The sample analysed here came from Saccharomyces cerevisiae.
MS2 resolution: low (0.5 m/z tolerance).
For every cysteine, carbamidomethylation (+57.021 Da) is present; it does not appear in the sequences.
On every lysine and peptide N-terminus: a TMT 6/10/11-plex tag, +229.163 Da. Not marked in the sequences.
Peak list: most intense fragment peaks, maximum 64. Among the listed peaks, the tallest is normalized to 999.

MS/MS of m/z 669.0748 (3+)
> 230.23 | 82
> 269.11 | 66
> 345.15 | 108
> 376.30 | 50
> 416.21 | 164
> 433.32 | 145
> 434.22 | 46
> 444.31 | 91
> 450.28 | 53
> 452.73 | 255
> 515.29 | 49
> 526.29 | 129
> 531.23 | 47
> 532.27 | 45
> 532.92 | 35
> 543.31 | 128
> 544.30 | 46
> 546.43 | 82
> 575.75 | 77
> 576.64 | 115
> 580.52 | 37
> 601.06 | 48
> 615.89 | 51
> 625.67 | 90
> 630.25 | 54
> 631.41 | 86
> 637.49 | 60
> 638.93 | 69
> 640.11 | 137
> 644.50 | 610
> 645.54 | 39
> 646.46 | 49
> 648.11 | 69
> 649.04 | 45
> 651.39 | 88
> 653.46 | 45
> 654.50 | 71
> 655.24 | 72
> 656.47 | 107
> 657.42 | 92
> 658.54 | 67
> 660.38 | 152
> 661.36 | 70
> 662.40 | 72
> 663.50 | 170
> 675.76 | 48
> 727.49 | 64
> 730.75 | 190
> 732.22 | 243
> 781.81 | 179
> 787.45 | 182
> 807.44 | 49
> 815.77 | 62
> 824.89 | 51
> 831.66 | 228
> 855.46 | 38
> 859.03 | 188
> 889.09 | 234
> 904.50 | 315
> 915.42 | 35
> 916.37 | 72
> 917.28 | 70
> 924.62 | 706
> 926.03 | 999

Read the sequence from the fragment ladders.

The precursor appears at m/z 669.0748 with charge 3+; its neutral mass is 2004.203 Da.

Take water plus a proton (19.018) as the start and read the y series from the C-terminus:
y1 376.30: +357.28 = K(+229.16)
y2 433.32: +57.02 = G
y3 546.43: +113.11 = L/I
Subtract the last y ion from the whole peptide (MH+): 1458.78 = a gap that this step does not resolve

b ladder (N-terminus first), start = proton (1.007):
b1 345.15: +344.14 = D with the terminal +229.16
b2 444.31: +99.16 = V
b3 543.31: +99.00 = V
b4 656.47: +113.16 = L/I
b5 727.49: +71.02 = A
b6 855.46: +127.97 = Q

Given the precursor mass, the b ion at 855.46 and the y ion at 546.43 break bonds that are 604.33 apart: a gap that this step does not resolve

Partial sequence: DVVLAQ(604.33 Da)LGK. I and L are not distinguished.

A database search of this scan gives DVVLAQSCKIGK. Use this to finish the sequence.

SC[+57.0215]K[+229.1629] accounts for the 604.33 gap (calc. 604.321).
The whole peptide comes to 2004.201 Da, against 2004.203 measured.

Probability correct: 99%
Ion assignments: {"376.30": "y1", "433.32": "y2", "546.43": "y3", "640.11": "y7 2+", "732.22": "y9 2+", "781.81": "y10 2+", "345.15": "b1", "444.31": "b2", "543.31": "b3", "656.47": "b4", "727.49": "b5", "855.46": "b6", "730.75": "b9 2+", "787.45": "b10 2+", "924.62": "b7-H2O", "416.21": "a2 or y2-NH3", "434.22": "y2 isotope", "544.30": "b3 isotope"}